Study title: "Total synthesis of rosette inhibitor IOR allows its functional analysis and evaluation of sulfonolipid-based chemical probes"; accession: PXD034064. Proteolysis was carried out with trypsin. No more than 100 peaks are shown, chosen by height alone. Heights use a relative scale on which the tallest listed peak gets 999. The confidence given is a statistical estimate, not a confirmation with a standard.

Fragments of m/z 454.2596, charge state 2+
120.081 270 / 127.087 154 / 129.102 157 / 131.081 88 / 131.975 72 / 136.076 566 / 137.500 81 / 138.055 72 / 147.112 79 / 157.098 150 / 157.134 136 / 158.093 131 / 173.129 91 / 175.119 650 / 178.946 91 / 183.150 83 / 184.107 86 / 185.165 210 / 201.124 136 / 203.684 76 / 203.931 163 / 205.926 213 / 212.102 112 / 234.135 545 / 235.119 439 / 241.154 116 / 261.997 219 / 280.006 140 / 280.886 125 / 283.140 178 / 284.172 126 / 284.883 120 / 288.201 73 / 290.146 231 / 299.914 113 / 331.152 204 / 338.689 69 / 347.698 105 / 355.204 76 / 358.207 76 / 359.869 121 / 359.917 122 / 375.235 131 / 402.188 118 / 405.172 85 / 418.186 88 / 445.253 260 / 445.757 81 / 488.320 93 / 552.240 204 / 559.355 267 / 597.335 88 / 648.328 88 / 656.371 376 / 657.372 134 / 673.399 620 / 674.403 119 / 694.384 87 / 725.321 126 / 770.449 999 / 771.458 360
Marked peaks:
158.093 → y1-NH3
173.129 → internal LS-CO
175.119 → y1
184.107 → internal PN-CO
201.124 → internal LS
212.102 → internal PN
235.119 → b2
283.140 → internal PNA
288.201 → y2
331.152 → b3-H2O
358.207 → y3-NH3
375.235 → y3
402.188 → b4-H2O
445.253 → parent-H2O 2+
445.757 → parent-H2O 2+ 13C
488.320 → y4
559.355 → y5
656.371 → y6-NH3
657.372 → y6-NH3 13C
673.399 → y6
674.403 → y6 13C
770.449 → y7
771.458 → y7 13C
Potential peptides:
1. HPNALSLR (confident)
Modifications: none
Formula: C39H66N14O11
Calculated monoisotopic mass: 906.5035 Da
Share of listed intensity explained: 50%
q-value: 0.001
Species: Salpingoeca rosetta
Order taken from the database: none